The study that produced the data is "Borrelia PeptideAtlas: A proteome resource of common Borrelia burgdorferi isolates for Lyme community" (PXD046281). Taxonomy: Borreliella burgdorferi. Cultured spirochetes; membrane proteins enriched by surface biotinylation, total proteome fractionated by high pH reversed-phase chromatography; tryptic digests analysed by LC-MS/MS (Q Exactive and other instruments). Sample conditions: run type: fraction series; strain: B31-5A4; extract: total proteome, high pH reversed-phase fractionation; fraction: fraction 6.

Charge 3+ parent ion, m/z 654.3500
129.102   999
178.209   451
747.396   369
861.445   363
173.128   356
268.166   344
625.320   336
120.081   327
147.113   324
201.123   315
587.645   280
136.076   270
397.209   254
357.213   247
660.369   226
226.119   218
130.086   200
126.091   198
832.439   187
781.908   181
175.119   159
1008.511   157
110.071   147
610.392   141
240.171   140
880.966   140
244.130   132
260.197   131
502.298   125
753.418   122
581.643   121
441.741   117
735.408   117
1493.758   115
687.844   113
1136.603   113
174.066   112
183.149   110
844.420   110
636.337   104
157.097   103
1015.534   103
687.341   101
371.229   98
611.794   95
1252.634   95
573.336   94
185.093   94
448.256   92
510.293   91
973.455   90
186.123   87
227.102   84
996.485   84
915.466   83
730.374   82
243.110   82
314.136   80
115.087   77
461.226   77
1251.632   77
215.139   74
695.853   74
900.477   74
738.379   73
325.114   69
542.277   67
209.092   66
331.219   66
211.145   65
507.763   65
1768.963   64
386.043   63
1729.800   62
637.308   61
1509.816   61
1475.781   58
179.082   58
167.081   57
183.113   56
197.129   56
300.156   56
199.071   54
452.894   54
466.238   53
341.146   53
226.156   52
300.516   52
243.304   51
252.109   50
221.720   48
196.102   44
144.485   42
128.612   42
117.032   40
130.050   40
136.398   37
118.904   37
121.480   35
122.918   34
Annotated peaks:
y1+: 147.113
y2+: 260.197
y4+: 502.298
y5+: 573.336
y6+: 660.369
y7+: 747.396
y8+: 861.445
y9+: 1008.511
y10+: 1136.603
y11+: 1251.632
y13+: 1493.758
y14++: 832.439
y15++: 880.966
y15+++: 587.645
b2+: 201.123
b13++: 730.374
y1-H2O+: 129.102
y1-NH3+: 130.086
y3-NH3+: 371.229
y8-NH3+: 844.420
y13-H2O++: 738.379
y16-H2O++: 915.466
b2-H2O+: 183.113
a2+: 173.128
internal LDK: 357.213
internal PK[Acetyl]E: 397.209
internal PK[Acetyl]EL: 510.293
internal PK[Acetyl]ELD: 625.320
internal PK[Acetyl]ELDK: 753.418
imm. F: 120.081
imm. K(ac)-NH3: 126.091
y11+ M+1: 1252.634
Leading candidate: ISPK[Acetyl]ELDKFNSSANQLK
Probability: 60%
Close rivals: [Acetyl]-ISPKELDKFNSSANQLK, 40%